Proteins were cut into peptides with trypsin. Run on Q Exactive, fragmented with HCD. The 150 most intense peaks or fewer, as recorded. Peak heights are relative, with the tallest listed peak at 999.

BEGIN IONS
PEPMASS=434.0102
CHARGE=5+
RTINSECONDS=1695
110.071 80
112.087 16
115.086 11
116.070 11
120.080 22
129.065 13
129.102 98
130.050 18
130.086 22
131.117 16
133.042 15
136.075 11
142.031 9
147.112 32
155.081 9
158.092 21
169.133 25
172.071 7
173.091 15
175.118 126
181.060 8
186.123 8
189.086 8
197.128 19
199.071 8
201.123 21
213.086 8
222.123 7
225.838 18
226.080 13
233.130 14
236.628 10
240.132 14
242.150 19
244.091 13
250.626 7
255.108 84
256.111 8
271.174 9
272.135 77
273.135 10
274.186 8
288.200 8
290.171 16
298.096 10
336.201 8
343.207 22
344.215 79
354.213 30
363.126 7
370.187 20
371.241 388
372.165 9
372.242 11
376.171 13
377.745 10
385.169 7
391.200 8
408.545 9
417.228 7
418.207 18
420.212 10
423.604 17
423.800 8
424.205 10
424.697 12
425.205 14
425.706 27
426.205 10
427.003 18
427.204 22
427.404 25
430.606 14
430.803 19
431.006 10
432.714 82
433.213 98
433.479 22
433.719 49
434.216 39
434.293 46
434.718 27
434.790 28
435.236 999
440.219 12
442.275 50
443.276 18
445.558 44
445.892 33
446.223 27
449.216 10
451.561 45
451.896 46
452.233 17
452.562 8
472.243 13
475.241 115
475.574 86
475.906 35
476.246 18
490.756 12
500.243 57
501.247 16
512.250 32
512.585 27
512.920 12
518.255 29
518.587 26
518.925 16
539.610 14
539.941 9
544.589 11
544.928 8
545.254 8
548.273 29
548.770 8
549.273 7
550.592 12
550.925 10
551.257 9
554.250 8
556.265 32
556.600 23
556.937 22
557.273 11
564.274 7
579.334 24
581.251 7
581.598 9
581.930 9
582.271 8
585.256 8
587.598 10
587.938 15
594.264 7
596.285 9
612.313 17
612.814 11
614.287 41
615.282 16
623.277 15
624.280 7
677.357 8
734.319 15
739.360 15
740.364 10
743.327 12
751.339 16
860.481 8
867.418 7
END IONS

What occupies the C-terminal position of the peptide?
Arginine, symbol R.

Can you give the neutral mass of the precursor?
Subtract 1.00728 from the m/z and multiply the result by 5: 2165.015 Da.

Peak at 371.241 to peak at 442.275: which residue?
The gap is 71.034, which matches alanine (A), residue mass 71.037.

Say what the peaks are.
y(1) +R (175.118), y(2) +V (274.186), y(3) +P (371.241), y(3)^2 (186.123), y(4) +A (442.275), y(5) +H (579.334), y(5)^2 (290.171), y(6) +C(cam) (739.360), y(6)^2 (370.187), y(7) +Q (867.418), y(8)^2 +L (490.756), y(9)^2 +D (548.273), y(10)^2 +K (612.313), y(10)^3 (408.545), y(11)^3 +E (451.561), y(12)^3 +A (475.241), y(13)^3 +E (518.255), y(14)^3 +N (556.265), b(2) +DR (272.135), b(4) +VE (500.243), b(4)^2 (250.626), b(5) +N (614.287), b(6) +E (743.327), b(6)^2 (372.165), y(1)-NH3 (158.092), y(3)-NH3 (354.213), y(7)-NH3^2 (425.706), b(2)-NH3 (255.108), b(5)-H2O (596.285), b(10)-NH3^2 (585.256), a(3) (343.207), p-NH3^5 (430.606), int(PV-CO) (169.133), int(PV) (197.128), int(EN-H2O) (226.080), int(LQ) (242.150), int(EN) (244.091), int(C(cam)H) (298.096), imm. H (110.071), imm. R-NH3 (112.087), imm. C(cam) (133.042), b(2)-NH3 13C (256.111), b(2) 13C (273.135), y(3) 13C (372.242), y(7)-NH3^2 13C (426.205), p-NH3^5 13C (430.803), p-NH3^5 13C2 (431.006), y(4) 13C (443.276), y(11)^3 13C (451.896), y(11)^3 13C2 (452.233), y(12)^3 13C (475.574), y(12)^3 13C2 (475.906), b(4) 13C (501.247), y(13)^3 13C (518.587), y(13)^3 13C2 (518.925), y(9)^2 13C (548.770), y(9)^2 13C2 (549.273), y(14)^3 13C (556.600), y(14)^3 13C2 (556.937), y(14)^3 13C3 (557.273), y(10)^2 13C (612.814), y(6) 13C (740.364)

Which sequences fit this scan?
1. DRVENEAEKDLQC(cam)HAPVR: very strong

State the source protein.
Bromodomain-containing protein 7 (BRD7, Q9NPI1), residues 95 to 112.

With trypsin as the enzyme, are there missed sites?
2 missed, following R2 and K9.

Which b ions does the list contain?
b2, b4, b5 and b6.